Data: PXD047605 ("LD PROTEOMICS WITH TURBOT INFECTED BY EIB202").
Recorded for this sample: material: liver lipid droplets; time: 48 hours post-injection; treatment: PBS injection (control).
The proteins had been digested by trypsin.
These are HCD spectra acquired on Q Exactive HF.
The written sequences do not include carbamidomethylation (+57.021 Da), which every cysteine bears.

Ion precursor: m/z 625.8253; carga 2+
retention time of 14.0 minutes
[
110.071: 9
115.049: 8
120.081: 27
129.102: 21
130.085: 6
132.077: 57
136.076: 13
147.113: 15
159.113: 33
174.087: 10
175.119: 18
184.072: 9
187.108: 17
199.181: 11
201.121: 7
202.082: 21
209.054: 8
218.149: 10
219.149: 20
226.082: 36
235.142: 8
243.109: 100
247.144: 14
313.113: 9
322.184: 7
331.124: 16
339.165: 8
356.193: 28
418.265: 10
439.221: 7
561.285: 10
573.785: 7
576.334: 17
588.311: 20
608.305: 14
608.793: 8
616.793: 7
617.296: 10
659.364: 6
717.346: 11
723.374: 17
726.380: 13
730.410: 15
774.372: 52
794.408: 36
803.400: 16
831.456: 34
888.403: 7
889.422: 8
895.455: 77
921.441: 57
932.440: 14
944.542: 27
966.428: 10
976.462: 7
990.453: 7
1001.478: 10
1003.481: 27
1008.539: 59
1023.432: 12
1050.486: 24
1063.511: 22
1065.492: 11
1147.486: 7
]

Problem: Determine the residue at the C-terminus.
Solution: Residue: lysine (K).

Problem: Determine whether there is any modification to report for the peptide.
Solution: Yes; oxidation on M6.

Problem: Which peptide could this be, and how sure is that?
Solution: {"NQLTAM[+15.9949]SASLAK": "99%"}

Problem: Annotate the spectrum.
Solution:
147.113: y1 +K
218.149: y2 +A
418.265: y4 +SL
576.334: y6 +SA
723.374: y7 +M[+15.9949]
794.408: y8 +A
895.455: y9 +T
1008.539: y10 +L
243.109: b2 +NQ
356.193: b3 +L
129.102: y1-H2O
130.085: y1-NH3
201.121: y2-NH3
730.410: y8-CH4SO
831.456: y9-CH4SO
439.221: y9-H2O++
944.542: y10-CH4SO
226.082: b2-NH3
339.165: b3-NH3
Probably co-isolated: NSEFGEGNELR (2+), giving y1 175.119, b2 202.082, b3 331.124, y5 588.311, y7 774.372, y8 921.441, y9 1050.486